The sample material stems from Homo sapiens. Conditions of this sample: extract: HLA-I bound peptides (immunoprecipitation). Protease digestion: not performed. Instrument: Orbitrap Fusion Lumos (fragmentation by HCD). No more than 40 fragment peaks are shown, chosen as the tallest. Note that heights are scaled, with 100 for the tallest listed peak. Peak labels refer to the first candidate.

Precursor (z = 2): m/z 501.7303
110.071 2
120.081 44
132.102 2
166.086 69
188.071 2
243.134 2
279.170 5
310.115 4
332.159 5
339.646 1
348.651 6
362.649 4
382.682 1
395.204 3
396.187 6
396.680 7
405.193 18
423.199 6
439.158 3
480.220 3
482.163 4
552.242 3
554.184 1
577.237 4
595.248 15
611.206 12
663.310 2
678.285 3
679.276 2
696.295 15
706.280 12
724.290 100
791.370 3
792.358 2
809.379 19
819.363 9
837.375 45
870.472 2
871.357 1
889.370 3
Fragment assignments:
- 166.086: y1
- 279.170: y2
- 889.370: y8
- 423.199: b4
- 480.220: b5
- 595.248: b6
- 724.290: b7
- 362.649: b7++
- 837.375: b8
- 871.357: y8-H2O
- 405.193: b4-H2O
- 577.237: b6-H2O
- 706.280: b7-H2O
- 819.363: b8-H2O
- 395.204: a4
- 696.295: a7
- 809.379: a8
- 243.134: int(EL)
- 310.115: int(GDH)
- 439.158: int(HGDE)
- 110.071: Imm-H
- 120.081: Imm-F
Leading candidate: IGDHGDELF
Reliability: 99%
Modified residues: none; Source protein: Liver carboxylesterase 1 (CES1, P23141); Protein positions: 465-473; Species: Homo sapiens; Observed mass: 1001.446 Da; Order not fixed by the main ion series: G2-H4